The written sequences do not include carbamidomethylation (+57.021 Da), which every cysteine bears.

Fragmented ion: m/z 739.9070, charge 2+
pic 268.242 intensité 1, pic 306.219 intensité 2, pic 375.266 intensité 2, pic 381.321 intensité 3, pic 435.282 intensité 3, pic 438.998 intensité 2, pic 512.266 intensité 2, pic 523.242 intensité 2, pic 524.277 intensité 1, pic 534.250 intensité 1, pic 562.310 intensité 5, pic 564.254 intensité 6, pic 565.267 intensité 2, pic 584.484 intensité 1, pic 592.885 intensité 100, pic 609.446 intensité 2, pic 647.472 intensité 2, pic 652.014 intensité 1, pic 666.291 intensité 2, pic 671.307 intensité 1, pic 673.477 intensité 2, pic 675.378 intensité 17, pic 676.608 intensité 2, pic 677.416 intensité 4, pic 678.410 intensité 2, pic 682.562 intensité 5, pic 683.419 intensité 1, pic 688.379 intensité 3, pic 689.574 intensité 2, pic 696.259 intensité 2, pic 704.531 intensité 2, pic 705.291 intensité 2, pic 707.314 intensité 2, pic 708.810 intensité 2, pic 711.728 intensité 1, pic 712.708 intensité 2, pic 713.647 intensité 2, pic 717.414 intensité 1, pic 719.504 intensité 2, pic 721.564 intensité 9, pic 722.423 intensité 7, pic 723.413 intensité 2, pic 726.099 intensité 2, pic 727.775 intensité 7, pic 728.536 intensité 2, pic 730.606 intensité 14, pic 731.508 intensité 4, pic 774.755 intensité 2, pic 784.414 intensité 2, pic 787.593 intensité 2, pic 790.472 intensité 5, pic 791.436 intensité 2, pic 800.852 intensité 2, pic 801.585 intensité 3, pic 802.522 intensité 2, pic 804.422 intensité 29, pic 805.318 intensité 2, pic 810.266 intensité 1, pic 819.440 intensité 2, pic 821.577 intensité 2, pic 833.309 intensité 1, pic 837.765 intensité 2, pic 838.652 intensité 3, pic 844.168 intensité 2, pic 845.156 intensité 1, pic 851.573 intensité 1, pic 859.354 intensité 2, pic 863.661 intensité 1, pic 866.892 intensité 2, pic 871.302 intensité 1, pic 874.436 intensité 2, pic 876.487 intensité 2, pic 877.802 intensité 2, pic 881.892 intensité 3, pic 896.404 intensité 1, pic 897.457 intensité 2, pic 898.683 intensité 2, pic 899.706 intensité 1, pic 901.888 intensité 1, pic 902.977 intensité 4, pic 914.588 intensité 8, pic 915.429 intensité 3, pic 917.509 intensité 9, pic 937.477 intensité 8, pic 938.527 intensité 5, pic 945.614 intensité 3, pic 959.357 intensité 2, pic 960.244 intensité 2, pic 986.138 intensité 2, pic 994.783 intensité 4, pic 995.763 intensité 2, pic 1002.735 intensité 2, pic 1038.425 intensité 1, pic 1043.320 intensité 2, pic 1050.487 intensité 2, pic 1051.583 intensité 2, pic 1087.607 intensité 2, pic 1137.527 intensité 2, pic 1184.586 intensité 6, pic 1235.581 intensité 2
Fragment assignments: 562.310 [b5], 675.378 [b6], 804.422 [y7], 917.509 [y8], 1087.607 [y10]
Assignment: FFPGLLPSTFQPK [strong, 90%]
Mods: none | Formula: C74H107N15O17 | Error: +1.7 ppm | Cleavages seen: 3 of 12 | Observed mass: 1477.799 Da | Residues whose order the peaks leave open: F1-P3, G4-L5, P7-K13

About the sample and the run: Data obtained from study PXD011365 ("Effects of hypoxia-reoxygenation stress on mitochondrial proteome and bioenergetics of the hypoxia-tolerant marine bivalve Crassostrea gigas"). Organism: Magallana gigas. The proteins were cleaved with trypsin.